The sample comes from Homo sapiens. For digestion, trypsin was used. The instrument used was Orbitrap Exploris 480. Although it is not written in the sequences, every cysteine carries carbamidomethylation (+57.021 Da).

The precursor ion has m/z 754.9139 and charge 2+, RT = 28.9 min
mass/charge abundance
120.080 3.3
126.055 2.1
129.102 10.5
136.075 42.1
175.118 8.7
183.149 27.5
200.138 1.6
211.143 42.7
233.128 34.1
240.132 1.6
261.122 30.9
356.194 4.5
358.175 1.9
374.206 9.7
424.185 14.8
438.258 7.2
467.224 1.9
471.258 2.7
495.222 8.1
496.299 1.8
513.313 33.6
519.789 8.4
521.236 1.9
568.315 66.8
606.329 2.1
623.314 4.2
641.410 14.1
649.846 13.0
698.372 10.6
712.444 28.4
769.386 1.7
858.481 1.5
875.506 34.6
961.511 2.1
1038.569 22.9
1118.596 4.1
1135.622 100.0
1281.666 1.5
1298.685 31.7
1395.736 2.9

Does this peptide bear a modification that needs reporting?
No modifications to list.

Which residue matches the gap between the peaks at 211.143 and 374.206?
Gap of 163.063 observed, consistent with residue mass 163.063 for tyrosine (Y).

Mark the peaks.
1135.62 -> y10, 568.32 -> y10^2, 211.14 -> b2, 136.08 -> Y immonium, 875.51 -> y8, 233.13 -> int(PY-28), 513.31 -> y5, 1298.69 -> y11, 261.12 -> int(PY), 712.44 -> y7, 183.15 -> a2, 1038.57 -> y9, 424.19 -> int(YPY), 641.41 -> y6, 649.85 -> y11^2, 698.37 -> y12^2, 374.21 -> b3, 175.12 -> y1, 519.79 -> y9^2, 495.22 -> int(PYYA), 438.26 -> y8^2, 356.19 -> b3-18, 623.31 -> int(PYYAK), 1118.60 -> y10-17, 1395.74 -> y12, 471.26 -> b4, 521.24 -> int(PYPY), 358.18 -> int(PYP), 240.13 -> int(PAA), 200.14 -> int(AK), 1281.67 -> y11-17, 858.48 -> y8-17

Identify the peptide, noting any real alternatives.
* LPYPYYAKPAAVR, 99%

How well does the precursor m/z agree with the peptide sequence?
The mass error is -3.6 ppm, as the calculated m/z is 754.9166.